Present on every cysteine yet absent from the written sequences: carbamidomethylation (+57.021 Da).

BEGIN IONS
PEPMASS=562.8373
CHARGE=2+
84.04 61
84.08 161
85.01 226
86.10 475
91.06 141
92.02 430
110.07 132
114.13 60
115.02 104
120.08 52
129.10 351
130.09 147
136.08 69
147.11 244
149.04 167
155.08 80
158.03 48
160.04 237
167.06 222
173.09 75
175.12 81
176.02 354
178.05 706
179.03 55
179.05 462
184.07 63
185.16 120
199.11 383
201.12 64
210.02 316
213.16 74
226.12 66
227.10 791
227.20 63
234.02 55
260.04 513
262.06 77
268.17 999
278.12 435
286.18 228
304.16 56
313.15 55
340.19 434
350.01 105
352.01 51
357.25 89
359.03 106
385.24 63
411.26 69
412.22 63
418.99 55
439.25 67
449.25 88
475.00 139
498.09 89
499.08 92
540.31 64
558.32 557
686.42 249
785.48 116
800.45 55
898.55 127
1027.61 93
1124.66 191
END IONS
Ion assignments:
227.10 b2
558.32 y6
86.10 L/I immonium
340.19 b3
199.11 a2
129.10 y1-H2O
686.42 y7
147.11 y1
1124.66 precursor
84.08 K-NH3 immonium
130.09 y1-NH3
1027.61 y10
411.26 a4
439.25 b4
226.12 int(PGA)
540.31 y6-H2O
412.22 int(PGASV)
84.04 E-H2O immonium
313.15 int(PGAS)
Sequence: PELVKPGASVK
Reliability: very strong
Modified residues: none
Chemical formula: C51H89N13O15
Monoisotopic mass: 1123.6601 Da
Precursor error: -0.1 ppm
Backbone bonds with an ion: 6 of 10
Stretches of unproven order: P6-V10

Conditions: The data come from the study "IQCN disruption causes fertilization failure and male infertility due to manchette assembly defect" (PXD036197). Species of origin: Mus musculus. Protein digestion was performed with trypsin. The mass spectrometer used for acquisition was Q Exactive HF. Fragments with a clear isotope pattern were recalculated as singly charged ions.